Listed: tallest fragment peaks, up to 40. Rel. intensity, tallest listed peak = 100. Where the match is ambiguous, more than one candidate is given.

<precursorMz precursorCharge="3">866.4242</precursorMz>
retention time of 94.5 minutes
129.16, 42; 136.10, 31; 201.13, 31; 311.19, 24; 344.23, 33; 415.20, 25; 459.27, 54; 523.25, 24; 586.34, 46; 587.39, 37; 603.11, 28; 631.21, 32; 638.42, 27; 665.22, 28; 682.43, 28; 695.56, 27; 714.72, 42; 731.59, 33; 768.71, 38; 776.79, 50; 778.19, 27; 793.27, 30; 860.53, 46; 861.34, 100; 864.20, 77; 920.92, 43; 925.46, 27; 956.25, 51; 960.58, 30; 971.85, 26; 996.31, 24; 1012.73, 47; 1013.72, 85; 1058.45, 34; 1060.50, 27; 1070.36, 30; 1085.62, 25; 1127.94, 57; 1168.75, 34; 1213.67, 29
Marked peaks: 1085.62 = y10; 1213.67 = y12; 793.27 = y15^2; 864.20 = y17^2; 956.25 = y19^2; 1070.36 = y21^2; 1127.94 = y22^2; 344.23 = b3; 459.27 = b4; 129.16 = y1-18; 523.25 = y15-18^3; 920.92 = y18^2 or b19^2; 1013.72 = y20^2 or b10; 860.53 = precursor-18^3
Proposed peptide: DDIDLDALAAEIEGAGAAKEQEPQK
Assignment confidence: high, 90%
PTMs: none
Chemical formula: C109H177N29O44
Calculated monoisotopic mass: 2596.2504 Da
Precursor mass error: +0.1 ppm
Backbone bonds with an ion: 7 of 24
Protein match: Eukaryotic translation initiation factor 5B (EIF5B, O60841)
Position in protein: 15-39
Neutral mass: 2596.251 Da
Order not fixed by the main ion series: D1-I3, L5-D6, A7-L8, E11-E13, G14-A15, G16-K25

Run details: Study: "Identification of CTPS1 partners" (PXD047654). Organism: Homo sapiens. Digested with trypsin. Precursors were fragmented using HCD; instrument: Orbitrap Fusion. Fragment tolerance: 0.5 m/z.